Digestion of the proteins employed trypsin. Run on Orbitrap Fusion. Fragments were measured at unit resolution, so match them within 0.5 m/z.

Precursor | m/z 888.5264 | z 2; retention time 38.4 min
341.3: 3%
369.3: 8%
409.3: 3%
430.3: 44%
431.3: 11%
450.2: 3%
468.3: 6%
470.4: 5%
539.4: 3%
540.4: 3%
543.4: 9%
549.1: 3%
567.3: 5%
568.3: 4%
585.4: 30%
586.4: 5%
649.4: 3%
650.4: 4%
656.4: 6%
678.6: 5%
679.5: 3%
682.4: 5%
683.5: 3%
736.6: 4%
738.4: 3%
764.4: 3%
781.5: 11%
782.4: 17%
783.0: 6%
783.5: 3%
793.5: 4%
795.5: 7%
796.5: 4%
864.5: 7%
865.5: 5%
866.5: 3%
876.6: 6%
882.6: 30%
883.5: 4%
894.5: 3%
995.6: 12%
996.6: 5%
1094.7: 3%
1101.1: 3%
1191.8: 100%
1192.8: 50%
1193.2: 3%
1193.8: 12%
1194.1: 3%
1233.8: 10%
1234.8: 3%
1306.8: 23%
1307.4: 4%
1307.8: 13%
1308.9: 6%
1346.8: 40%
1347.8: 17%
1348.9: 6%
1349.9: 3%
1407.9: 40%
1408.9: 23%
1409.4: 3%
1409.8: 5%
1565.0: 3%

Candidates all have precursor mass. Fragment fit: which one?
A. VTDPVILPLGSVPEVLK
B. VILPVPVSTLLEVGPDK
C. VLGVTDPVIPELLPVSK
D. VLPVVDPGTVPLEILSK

Answer: C, VLGVTDPVIPELLPVSK. Matched b and y ions per candidate: 4 for A, 1 for B, 18 for C and 3 for D.

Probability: 99%
Assignments: a4 (341.3) | b4 (369.3) | y4 (430.3) | y4 isotope (431.3) | b5 (470.4) | y5 (543.4) | b6-H2O (567.3) | b6 (585.4) | b6 isotope (586.4) | y6 (656.4) | b7 (682.4) | b8 (781.5) | y15^2+ (782.4) | y8-H2O (864.5) | b9-H2O (876.6) | y8 (882.6) | y8 isotope (883.5) | b9 (894.5) | y9 (995.6) | y9 isotope (996.6) | y10 (1094.7) | y11 (1191.8) | y11 isotope (1192.8) | b12 (1233.8) | b12 isotope (1234.8) | y12 (1306.8) | b13 (1346.8) | b13 isotope (1347.8) | y13 (1407.9) | y13 isotope (1408.9)